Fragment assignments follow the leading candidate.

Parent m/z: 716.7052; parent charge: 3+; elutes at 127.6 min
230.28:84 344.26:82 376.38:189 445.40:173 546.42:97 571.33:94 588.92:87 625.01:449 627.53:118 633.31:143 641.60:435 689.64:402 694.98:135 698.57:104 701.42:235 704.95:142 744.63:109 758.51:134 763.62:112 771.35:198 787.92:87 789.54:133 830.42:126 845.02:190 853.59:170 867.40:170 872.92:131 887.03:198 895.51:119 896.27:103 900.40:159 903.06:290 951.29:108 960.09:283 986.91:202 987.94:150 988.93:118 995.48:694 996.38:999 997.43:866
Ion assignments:
| m/z | ion |
|---|---|
| 546.42 | y3 +GLK[TMT6plex] |
| 633.31 | y4 +S |
| 867.40 | y6 +FS |
| 625.01 | y9++ +MVE[Cation:Na] |
| 689.64 | y10++ +E |
| 789.54 | y12++ +AE |
| 853.59 | y13++ +Q |
| 903.06 | y14++ +V |
| 344.26 | b1 +[TMT6plex]-N |
| 571.33 | b3 +VQ |
| 771.35 | b5 +AE |
| 900.40 | b6 +E |
| 641.60 | b9++ +MVE[Cation:Na] |
| 758.51 | b11++ +FS |
| 830.42 | b13++ +SG |
| 887.03 | b14++ +L |
Candidates: {"[TMT6plex]-NVQAEEMVEFSSGLK[TMT6plex] with a sodium ion in place of a proton (+21.982 Da); the site is not settled": "90%"}
Source protein: ATP synthase F(1) complex subunit alpha, mitochondrial (ATP5F1A, P25705)
Protein positions: 89-103

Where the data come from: Sample: Homo sapiens. Conditions of this sample: run type: fraction series; material: hiPSC-derived pancreatic endocrine cells and adult pancreatic islets (mixed in TMT pool); extract: basic pH reversed-phase peptide fraction. The protease used was trypsin. The peptide ions were fragmented by CID; the mass spectrometer was Orbitrap Fusion. MS2 resolution: low (0.5 m/z tolerance).